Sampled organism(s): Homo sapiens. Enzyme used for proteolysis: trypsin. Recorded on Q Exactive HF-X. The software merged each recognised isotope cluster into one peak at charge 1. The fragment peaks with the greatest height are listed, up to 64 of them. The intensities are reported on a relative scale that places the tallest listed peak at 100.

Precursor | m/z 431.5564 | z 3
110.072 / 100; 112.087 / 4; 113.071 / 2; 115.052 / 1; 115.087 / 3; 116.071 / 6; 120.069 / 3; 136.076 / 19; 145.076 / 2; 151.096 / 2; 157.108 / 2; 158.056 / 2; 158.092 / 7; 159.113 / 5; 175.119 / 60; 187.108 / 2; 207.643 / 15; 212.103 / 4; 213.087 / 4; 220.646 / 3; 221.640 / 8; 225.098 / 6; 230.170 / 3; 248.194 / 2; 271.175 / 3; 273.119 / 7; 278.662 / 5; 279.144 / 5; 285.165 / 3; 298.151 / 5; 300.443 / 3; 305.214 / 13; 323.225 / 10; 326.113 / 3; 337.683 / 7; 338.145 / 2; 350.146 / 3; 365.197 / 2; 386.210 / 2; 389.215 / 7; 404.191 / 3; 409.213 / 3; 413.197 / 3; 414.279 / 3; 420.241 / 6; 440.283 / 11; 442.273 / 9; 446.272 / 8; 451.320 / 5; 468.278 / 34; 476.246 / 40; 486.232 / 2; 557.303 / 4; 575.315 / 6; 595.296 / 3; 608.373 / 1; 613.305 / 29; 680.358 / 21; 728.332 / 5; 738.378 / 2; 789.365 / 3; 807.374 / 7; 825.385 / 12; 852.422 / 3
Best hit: [TMTpro]-YPDHSVDR, 99%
Modified residues: a TMTpro tag on the N-terminus
Formula: C50[13C]7H86N14[15N]2O18
Error: -0.6 ppm
Cleavages seen: 6 of 7
Protein match: Scaffold attachment factor B1 (SAFB, Q15424)
Residues: 757-764
Protein's organism: Homo sapiens
Order not shown by the fragments: V6-D7
Interpreted peaks: 110.072 -> immonium H; 112.087 -> immonium R-NH3; 136.076 -> immonium Y; 157.108 -> y1-H2O; 158.092 -> y1-NH3; 159.113 -> int SV-CO; 175.119 -> y1; 187.108 -> int SV; 213.087 -> int PD; 225.098 -> int HS; 273.119 -> y2-NH3; 298.151 -> y5-H2O++; 305.214 -> cleaved tag; 350.146 -> int PDH; 389.215 -> y3; 404.191 -> y7-H2O++; 409.213 -> b4++; 413.197 -> y7++; 440.283 -> a1; 468.278 -> b1; 476.246 -> y4; 595.296 -> y5-H2O; 613.305 -> y5; 680.358 -> b3; 728.332 -> y6; 807.374 -> y7-H2O; 825.385 -> y7